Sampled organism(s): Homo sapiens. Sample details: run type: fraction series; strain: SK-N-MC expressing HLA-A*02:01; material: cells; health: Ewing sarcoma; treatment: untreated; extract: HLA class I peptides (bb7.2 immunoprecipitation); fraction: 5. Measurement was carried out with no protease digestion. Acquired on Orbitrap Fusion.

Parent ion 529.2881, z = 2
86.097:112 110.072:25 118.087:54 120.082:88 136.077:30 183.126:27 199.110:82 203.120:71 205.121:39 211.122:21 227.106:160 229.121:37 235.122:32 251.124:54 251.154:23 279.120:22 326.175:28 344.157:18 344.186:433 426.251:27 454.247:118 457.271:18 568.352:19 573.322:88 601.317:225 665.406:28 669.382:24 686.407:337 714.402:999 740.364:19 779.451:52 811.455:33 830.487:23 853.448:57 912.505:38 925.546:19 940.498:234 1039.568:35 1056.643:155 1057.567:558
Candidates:
* RAPEFLPEV | 99%
Modified residues: none | Molecular formula: C49H76N12O14 | Precursor mass error: +1.2 ppm | Bonds covered: 5 of 8 | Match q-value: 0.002 | Source protein: Bridge-like lipid transfer protein family member 2 (BLTP2, Q14667) | Observed mass: 1056.562 Da | Residues whose order the peaks leave open: R1-E4
Peak assignments:
86.097 112 imm. L/I
110.072 25 ?
118.087 54 y1
120.082 88 imm. F
136.077 30 ?
183.126 27 ?
199.110 82 PE-28 internal
203.120 71 ?
205.121 39 ?
211.122 21 b2-17
227.106 160 PE internal
229.121 37 y2-18
235.122 32 ?
251.124 54 ?
251.154 23 ?
279.120 22 ?
326.175 28 y3-18
344.157 18 ?
344.186 433 y3
426.251 27 a4
454.247 118 b4
457.271 18 y4
568.352 19 ?
573.322 88 a5
601.317 225 b5
665.406 28 ?
669.382 24 ?
686.407 337 a6
714.402 999 b6
740.364 19 ?
779.451 52 ?
811.455 33 b7
830.487 23 ?
853.448 57 ?
912.505 38 a8
925.546 19 ?
940.498 234 b8
1039.568 35 ?
1056.643 155 ?
1057.567 558 ?